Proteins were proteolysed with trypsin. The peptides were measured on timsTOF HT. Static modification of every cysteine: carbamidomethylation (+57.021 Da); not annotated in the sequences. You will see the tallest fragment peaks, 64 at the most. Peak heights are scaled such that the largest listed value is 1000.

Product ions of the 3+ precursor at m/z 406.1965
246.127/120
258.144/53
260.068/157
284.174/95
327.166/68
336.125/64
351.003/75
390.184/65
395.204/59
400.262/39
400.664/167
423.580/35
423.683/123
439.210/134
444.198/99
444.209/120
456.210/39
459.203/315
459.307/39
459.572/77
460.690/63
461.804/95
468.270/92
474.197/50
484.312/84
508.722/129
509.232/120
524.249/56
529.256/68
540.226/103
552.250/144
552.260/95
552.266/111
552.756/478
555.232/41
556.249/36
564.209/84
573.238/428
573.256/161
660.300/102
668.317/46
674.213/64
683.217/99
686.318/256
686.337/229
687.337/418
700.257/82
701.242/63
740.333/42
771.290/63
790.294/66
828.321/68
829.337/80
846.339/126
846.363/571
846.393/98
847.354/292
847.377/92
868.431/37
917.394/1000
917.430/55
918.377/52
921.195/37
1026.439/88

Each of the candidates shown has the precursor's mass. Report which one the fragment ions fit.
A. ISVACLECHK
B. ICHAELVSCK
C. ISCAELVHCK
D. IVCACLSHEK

The answer is A.

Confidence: 0.99
Marked peaks: internal SVA at 258.144 | y2 at 284.174 | y6 2+ at 423.683 | y3 at 444.198 | y7 2+ at 459.203 | internal LECH at 540.226 | y9 2+ at 552.250 | y4-H2O at 555.232 | y4 at 573.238 | y5-H2O at 668.317 | y5 at 686.337 | y6-NH3 at 829.337 | y6 at 846.363 | y7 at 917.394